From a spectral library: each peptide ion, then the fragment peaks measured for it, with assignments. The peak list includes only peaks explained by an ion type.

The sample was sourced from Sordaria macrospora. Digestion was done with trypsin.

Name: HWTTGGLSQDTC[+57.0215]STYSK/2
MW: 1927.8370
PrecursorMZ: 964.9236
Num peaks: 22
136.074 7 Y immonium
147.113 8 y1
159.091 9 W immonium
216.133 2 y2-H2O
234.144 13 y2
296.150 51 a2
324.145 100 b2
397.206 11 y3
425.191 4 b3
498.248 6 y4
585.289 7 y5
640.280 3 b6
745.309 5 y6
753.360 6 b7
846.356 11 y7
956.425 7 prec-NH3^2+
1083.481 7 b10
1176.478 12 y10
1403.591 10 y13
1404.594 16 y13 isotope
1588.671 16 y15-NH3
1605.693 30 y15
Estimated probability: 99%

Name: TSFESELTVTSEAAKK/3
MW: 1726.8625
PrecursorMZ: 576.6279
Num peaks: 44
129.102 22 y1-H2O
143.082 18 int(AA)
147.113 9 y1
161.092 64 a2
171.076 7 b2-H2O
173.129 8 int(TV-CO)
189.087 43 b2
197.129 4 int(LT-H2O)
199.072 7 int(ES-H2O)
200.140 6 int(AK)
201.123 6 int(TV)
207.113 19 int(SF-CO)
215.138 4 int(LT)
217.081 17 int(ES)
235.108 6 int(SF)
249.123 22 int(FE-CO)
275.207 10 y2
277.117 24 int(FE)
288.118 3 int(SEA)
318.145 11 b3-H2O
330.165 5 int(SEL)
346.245 8 y3
364.150 12 int(SFE)
389.166 6 int(TSEA)
417.282 10 y4
431.215 3 int(SELT)
493.194 4 int(FESE)
546.319 8 y5
632.339 14 y12^2+
633.355 36 y6
663.265 5 b6-H2O
687.853 3 y13-H2O^2+
716.387 3 y7-H2O
734.404 100 y7
770.401 12 y14^2+
776.349 4 b7-H2O
794.350 3 b7
833.472 57 y8
877.390 5 b8-H2O
916.508 8 y9-H2O
934.521 75 y9
1047.610 37 y10
1263.680 33 y12
1392.711 14 y13
Estimated probability: 99%